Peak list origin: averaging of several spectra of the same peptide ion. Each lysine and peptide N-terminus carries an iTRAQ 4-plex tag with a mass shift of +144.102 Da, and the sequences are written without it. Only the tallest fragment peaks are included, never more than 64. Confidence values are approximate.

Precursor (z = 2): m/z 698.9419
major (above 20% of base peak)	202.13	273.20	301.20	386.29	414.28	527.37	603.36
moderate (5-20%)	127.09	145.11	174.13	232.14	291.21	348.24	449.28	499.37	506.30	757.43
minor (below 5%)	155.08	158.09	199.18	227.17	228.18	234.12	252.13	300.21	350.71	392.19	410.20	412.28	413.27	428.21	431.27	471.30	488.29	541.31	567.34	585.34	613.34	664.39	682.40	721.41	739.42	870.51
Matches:
- GVLLIGPPGTGK 99%
Modified residues: only the fixed ones; Formula: C59[13C]6H113N15[15N]2O16; Species: Arabidopsis thaliana; Residues whose order the peaks leave open: none
Fragment matches: 414.28: b3, 301.20: b2, 386.29: a3, 603.36: y5, 273.20: a2, 202.13: b1, 527.37: b4, 757.43: y7, 348.24: y2, 291.21: y1, 145.11: intact tag, 499.37: a4, 449.28: y3, 127.09: internal GP-CO, 506.30: y4, 174.13: a1, 155.08: internal GP, 682.40: y6-H2O, 585.34: y5-H2O, 739.42: y7-H2O, 870.51: y8, 199.18: internal LL-CO, 431.27: y3-H2O, 252.13: internal GPP, 350.71: y6²⁺, 410.20: internal PPGTG, 227.17: internal LL, 488.29: y4-H2O

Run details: This one is from Arabidopsis thaliana. Frag. method: HCD.